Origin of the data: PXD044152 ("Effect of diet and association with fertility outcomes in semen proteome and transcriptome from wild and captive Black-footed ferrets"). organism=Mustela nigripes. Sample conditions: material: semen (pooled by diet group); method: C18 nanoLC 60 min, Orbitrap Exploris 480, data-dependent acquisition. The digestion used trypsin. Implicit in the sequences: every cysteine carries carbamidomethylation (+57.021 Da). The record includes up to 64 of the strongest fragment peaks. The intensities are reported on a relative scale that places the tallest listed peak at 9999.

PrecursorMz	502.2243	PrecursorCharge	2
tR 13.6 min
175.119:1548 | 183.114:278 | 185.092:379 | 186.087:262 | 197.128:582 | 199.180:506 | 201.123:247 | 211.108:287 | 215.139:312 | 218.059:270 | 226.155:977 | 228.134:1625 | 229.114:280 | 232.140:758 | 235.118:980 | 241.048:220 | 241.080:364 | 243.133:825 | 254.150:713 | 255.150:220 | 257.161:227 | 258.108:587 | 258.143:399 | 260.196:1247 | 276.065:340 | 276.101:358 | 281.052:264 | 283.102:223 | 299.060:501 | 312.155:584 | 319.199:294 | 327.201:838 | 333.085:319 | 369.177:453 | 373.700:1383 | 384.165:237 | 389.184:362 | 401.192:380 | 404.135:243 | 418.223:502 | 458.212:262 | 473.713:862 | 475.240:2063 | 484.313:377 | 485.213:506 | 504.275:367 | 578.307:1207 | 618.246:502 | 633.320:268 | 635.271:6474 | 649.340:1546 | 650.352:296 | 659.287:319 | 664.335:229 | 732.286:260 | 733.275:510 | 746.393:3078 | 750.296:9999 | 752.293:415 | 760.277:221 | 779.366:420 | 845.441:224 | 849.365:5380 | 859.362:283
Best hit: GPVDCGWGR, confident
Mods: only the fixed ones; Monoisotopic mass: 1002.4341 Da; Precursor error: -0.1 ppm; Matched intensity: 59%; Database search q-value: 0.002; Neutral mass: 1002.434 Da; Stretches of unproven order: none
Ions assigned: 175.119 = y1, 197.128 = int PV, 218.059 = int CG, 226.155 = a3, 232.140 = y2, 254.150 = b3, 276.065 = int DC, 312.155 = int PVD, 333.085 = int DCG, 369.177 = b4, 401.192 = y3-NH3, 404.135 = int CGW, 418.223 = y3, 458.212 = y4-NH3, 473.713 = y8++, 475.240 = y4, 618.246 = y5-NH3, 635.271 = y5, 732.286 = y6-H2O, 733.275 = y6-NH3, 750.296 = y6, 849.365 = y7